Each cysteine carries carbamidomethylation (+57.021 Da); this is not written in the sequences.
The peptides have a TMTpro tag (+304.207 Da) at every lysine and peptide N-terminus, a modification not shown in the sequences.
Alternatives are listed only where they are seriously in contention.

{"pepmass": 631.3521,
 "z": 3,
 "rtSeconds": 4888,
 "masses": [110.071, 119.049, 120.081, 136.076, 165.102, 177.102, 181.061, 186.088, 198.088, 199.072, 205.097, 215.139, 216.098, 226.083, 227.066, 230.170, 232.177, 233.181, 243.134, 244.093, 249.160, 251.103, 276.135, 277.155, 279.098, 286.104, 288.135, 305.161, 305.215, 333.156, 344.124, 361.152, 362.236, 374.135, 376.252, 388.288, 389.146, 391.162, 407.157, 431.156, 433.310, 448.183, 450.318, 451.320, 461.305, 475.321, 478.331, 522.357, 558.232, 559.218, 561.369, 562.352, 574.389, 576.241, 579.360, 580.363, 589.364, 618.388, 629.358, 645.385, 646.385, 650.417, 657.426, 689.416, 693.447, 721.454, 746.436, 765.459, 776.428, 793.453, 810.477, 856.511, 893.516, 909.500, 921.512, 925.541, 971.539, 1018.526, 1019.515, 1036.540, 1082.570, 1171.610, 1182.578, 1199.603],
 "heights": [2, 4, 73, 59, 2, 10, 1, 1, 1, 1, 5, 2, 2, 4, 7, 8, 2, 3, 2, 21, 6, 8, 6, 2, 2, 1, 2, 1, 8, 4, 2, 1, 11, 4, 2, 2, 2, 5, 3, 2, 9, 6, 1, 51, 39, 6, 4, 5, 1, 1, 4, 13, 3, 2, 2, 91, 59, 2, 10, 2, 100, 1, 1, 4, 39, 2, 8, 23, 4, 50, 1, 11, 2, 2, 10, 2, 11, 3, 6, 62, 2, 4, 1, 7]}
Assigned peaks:
mz,ion
451.320,y1
580.363,y2
693.447,y3
856.511,y4
971.539,y5
362.236,b1
461.305,b2
589.364,b3
646.385,b4
793.453,b5
921.512,b6
1036.540,b7
1199.603,b8
562.352,y2-H2O
1082.570,y6-NH3
629.358,b4-NH3
776.428,b5-NH3
1018.526,b7-H2O
1019.515,b7-NH3
1182.578,b8-NH3
433.310,a2
561.369,a3
618.388,a4
765.459,a5
893.516,a6
1171.610,a8
177.102,internal GF-CO
186.088,internal QG
205.097,internal GF
215.139,internal IE-CO
216.098,internal QD-CO
243.134,internal IE
244.093,internal QD
249.160,internal YI-CO
251.103,internal DY-CO
276.135,internal FQ
277.155,internal YI
279.098,internal DY
333.156,internal QGF
391.162,internal FQD
407.157,internal QDY
448.183,internal GFQD
120.081,imm. F
136.076,imm. Y
305.215,whole tag
Peptide matches: {"GVQGFQDYIEK": 0.99}
PTMs: only the fixed ones | Formula: C74[13C]14H136N16[15N]4O25 | Intensity explained: 89% | Backbone bonds with an ion: 10 of 10 | Source protein: Family with sequence similarity 120 member A (Fam120a, D4AB03) | Location: 2-12

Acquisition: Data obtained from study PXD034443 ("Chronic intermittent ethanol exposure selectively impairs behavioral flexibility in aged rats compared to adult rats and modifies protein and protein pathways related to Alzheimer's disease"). The sample analysed here came from Rattus norvegicus. Conditions of this sample: material: hippocampus; time: young adult (8 weeks old at start); tmt mix: ethanol gavage and water gavage rats; fraction: 2. The digestion used trypsin. The measurements were made on Q Exactive HF.